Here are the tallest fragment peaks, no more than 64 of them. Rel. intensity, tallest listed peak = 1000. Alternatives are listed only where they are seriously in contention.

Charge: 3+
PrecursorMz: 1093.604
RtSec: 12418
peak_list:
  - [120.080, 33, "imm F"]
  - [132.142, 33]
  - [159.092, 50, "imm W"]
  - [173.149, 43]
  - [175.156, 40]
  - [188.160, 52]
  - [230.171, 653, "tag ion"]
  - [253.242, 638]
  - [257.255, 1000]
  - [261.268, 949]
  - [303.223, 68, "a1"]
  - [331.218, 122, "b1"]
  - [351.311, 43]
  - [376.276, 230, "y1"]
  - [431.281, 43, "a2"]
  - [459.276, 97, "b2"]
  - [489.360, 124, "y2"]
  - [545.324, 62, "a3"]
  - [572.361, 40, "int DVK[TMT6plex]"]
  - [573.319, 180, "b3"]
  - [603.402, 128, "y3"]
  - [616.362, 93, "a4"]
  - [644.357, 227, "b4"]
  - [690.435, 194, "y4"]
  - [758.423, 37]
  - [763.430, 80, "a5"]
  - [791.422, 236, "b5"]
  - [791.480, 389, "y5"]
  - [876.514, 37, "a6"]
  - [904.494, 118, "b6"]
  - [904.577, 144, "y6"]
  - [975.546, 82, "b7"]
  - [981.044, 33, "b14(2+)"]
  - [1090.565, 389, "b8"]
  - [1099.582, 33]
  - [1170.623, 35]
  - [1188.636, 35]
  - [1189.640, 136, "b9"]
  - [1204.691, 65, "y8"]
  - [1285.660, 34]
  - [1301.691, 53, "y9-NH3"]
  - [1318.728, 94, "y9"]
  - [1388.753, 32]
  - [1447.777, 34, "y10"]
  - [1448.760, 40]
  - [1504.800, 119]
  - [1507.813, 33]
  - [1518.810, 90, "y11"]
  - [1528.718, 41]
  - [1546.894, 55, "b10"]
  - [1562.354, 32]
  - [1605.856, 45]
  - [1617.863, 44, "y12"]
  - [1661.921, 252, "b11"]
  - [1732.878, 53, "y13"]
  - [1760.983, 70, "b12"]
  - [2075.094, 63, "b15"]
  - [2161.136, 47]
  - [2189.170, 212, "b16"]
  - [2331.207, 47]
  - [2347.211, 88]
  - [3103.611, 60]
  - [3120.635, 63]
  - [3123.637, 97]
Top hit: [TMT6plex]-TQNAFLADVK[TMT6plex]DVAENNWITSNLK[TMT6plex]
Probability: 99%
Elemental formula: C138[13C]12H239N34[15N]3O44
Theoretical neutral mass: 3277.7915 Da
Intensity explained: 58%
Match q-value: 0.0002
Observed mass: 3277.790 Da

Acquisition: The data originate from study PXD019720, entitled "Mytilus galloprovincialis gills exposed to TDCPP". The analysed material came from Mytilus galloprovincialis. The sample: run type: fraction series; material: gills; mixed conditions: control, solvent control (acetone) and TDCPP 10 µg/L at 7 and 28 days; extract: high pH reversed-phase peptide fraction; fraction: fraction 7. The digesting enzyme was trypsin. Note that the instrument was LTQ Orbitrap Elite.